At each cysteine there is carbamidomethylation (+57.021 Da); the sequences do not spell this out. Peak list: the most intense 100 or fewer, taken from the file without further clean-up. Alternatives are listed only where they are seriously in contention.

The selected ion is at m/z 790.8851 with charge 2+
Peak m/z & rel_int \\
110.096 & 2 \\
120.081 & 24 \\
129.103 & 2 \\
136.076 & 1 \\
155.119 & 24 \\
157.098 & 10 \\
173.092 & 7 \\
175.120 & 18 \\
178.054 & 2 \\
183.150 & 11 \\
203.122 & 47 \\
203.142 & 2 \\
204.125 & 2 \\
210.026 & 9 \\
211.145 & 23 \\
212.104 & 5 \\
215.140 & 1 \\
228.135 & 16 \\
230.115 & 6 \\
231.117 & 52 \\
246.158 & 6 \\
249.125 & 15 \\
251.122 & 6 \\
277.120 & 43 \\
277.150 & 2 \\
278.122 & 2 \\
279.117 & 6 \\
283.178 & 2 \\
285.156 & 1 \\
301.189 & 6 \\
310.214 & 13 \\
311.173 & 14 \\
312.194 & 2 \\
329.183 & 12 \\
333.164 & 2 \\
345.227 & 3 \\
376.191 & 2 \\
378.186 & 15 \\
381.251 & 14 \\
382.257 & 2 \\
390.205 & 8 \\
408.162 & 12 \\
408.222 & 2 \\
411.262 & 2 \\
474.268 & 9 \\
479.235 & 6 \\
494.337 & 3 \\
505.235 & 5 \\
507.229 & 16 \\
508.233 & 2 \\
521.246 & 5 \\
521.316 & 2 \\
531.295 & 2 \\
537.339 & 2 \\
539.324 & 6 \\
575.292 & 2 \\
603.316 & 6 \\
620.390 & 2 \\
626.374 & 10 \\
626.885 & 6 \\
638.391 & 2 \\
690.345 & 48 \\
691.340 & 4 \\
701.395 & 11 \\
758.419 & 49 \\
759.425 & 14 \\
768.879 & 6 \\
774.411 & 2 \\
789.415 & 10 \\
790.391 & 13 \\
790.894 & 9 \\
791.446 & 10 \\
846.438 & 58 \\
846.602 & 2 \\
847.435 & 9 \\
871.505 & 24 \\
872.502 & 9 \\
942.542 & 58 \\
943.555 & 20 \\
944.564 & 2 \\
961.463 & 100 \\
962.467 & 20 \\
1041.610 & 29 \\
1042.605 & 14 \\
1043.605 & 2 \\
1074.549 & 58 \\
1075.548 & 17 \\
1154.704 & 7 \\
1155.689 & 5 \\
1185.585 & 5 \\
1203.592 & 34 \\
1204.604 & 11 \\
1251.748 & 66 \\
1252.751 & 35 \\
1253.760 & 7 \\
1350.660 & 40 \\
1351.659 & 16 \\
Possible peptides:
1. VMFEIDGVSEEVAR (confidence 0.99)
Modifications: none; Calculated monoisotopic mass: 1579.7552 Da; Error: +0.3 ppm; Share of listed intensity explained: 54%; Bond coverage: 11 of 13; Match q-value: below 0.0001; Residues whose order the peaks leave open: V1-M2, G7-V8
Fragment ions:
175.12,y1
246.16,y2
345.23,y3
474.27,y4
603.32,y5
690.35,y6
846.44,y8
961.46,y9
1074.55,y10
1203.59,y11
1350.66,y12
231.12,b2
378.19,b3
507.23,b4
1185.59,y11-H2O
203.12,a2
479.24,a4
790.89,prec^2+
129.10,int. GV-CO
157.10,int. GV
249.13,int. FE-CO
251.12,int. MF-CO
277.12,int. FE
279.12,int. MF
390.21,int. FEI
408.16,int. MFE
505.24,int. FEID
521.25,int. MFEI
120.08,immonium F
204.13,a2 13C
278.12,int. FE 13C
508.23,b4 13C
847.44,y8 13C
962.47,y9 13C
1075.55,y10 13C
1204.60,y11 13C
1351.66,y12 13C

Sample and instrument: The digestion used trypsin. Acquisition was done on Q Exactive.